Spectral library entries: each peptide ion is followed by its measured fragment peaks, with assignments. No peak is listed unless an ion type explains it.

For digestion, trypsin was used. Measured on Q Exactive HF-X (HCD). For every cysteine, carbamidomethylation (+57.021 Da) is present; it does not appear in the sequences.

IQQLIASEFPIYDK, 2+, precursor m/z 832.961
101.073 15 imm Q
129.104 24 y1-H2O
147.115 18 y1
199.183 16 int(LI-CO)
214.158 19 a2
225.126 26 b2-NH3
227.179 12 int(LI)
242.153 100 b2
257.128 16 int(QQ)
262.142 12 y2
353.186 21 b3-NH3
355.239 16 int(QLI)
370.214 94 b3
425.207 28 y3
466.273 14 b4-NH3
483.299 40 b4
635.349 79 y5
703.382 12 y12-H2O++
767.412 11 y13-H2O++
782.419 28 y6
911.457 12 y7
998.496 41 y8
1069.534 83 y9
1164.619 9 y10-H2O
1182.621 51 y10
1295.708 24 y11
1406.739 10 y12-NH3
1423.761 18 y12
Probability: 99%